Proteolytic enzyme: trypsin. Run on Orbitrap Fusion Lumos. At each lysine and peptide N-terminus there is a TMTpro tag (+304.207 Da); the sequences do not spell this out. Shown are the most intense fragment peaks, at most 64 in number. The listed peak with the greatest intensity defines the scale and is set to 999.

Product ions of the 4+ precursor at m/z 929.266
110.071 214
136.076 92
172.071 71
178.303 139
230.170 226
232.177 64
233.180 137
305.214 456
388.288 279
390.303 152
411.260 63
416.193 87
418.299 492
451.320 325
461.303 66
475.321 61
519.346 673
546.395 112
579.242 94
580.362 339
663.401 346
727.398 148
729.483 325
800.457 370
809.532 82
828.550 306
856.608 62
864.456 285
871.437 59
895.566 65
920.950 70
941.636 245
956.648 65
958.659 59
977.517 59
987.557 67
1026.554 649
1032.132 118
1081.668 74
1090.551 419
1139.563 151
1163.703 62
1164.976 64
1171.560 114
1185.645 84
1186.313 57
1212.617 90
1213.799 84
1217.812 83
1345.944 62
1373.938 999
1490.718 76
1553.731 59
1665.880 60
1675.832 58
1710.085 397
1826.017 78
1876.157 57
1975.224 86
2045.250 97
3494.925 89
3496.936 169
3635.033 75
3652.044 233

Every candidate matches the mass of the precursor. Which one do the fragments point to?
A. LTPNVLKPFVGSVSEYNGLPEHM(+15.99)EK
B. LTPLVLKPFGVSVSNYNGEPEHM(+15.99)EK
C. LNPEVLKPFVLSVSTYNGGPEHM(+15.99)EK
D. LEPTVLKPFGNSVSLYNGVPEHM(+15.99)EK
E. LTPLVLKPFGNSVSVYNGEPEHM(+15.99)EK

E.

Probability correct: 99%
Fragment annotation: 110.071 immonium H | 136.076 immonium Y | 172.071 int. GN | 305.214 cleaved tag | 390.303 a1 | 411.260 int. TPLV | 416.193 int. PFGN | 418.299 b1 | 451.320 y1 | 519.346 b2 | 546.395 int. LK | 580.362 y2 | 663.401 y3-CH4SO | 727.398 y3 | 729.483 b4 | 800.457 y4-CH4SO | 809.532 b9++ | 828.550 b5 | 864.456 y4 | 941.636 b6 | 1026.554 y6-CH4SO | 1090.551 y6 | 1212.617 y8-CH4SO | 1345.944 a7 | 1373.938 b7 | 1553.731 y10 | 1675.832 y12-CH4SO | 1876.157 b12 | 1975.224 b13